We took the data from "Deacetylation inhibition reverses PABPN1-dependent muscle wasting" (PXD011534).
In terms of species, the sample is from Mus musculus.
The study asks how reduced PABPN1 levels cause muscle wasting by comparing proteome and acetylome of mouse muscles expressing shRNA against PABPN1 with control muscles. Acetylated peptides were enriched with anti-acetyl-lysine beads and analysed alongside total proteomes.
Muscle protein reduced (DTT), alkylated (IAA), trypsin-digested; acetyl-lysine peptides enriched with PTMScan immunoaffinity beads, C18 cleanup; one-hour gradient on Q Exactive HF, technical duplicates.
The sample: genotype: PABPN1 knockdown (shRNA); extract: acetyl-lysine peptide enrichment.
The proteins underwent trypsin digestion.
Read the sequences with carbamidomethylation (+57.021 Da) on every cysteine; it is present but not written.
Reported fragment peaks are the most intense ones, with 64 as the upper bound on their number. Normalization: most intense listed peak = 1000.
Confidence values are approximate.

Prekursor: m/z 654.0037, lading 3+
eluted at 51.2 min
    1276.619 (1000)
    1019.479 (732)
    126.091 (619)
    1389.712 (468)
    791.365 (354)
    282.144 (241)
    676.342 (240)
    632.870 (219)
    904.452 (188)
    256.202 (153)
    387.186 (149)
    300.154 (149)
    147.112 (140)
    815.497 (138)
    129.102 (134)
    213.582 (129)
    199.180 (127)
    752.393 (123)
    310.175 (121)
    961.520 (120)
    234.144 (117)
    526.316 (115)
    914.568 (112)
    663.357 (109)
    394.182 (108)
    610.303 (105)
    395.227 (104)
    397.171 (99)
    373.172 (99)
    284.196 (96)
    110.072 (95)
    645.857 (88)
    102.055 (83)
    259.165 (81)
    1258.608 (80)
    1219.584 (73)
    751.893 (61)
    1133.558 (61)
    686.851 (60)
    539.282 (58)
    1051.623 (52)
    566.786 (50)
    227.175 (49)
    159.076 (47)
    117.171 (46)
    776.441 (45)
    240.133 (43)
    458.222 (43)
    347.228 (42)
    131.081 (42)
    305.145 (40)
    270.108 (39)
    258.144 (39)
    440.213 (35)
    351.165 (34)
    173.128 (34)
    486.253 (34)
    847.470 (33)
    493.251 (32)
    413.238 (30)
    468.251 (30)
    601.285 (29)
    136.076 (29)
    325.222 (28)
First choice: ASEK[Acetyl]LLGSIDIDHTQYK (confident, 99%)
PTMs: acetylation on K4
Chemical formula: C86H138N22O30
Calculated mass: 1958.9949 Da
Mass error: -2.9 ppm
Bonds covered: 13 of 16
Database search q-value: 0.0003
Order not fixed by the main ion series: A1-S2, E3-K4, T14-Q15
Fragment annotation: 102.055 imm E | 110.072 imm H | 126.091 imm K(ac)-17 | 129.102 y(1)-18 | 131.081 a(2) | 136.076 imm Y | 147.112 y(1) | 159.076 b(2) | 199.180 internal LL-28 | 227.175 internal LL | 240.133 internal LGS-18 | 256.202 internal K[Acetyl]L-28 | 258.144 internal LGS | 270.108 b(3)-18 | 282.144 internal EK[Acetyl]-18 | 284.196 internal K[Acetyl]L | 300.154 internal EK[Acetyl] | 310.175 y(2) | 373.172 internal GSID | 387.186 y(6)-18^2+ | 395.227 internal EK[Acetyl]L-18 | 413.238 internal EK[Acetyl]L | 440.213 b(4)-18 | 458.222 b(4) | 539.282 y(4) | 566.786 y(9)^2+ | 601.285 y(10)-18^2+ | 610.303 y(10)^2+ | 676.342 y(5) | 686.851 y(12)-17^2+ | 751.893 y(13)^2+ | 791.365 y(6) | 904.452 y(7) | 1019.479 y(8) | 1219.584 y(10) | 1258.608 y(11)-18 | 1276.619 y(11) | 1389.712 y(12)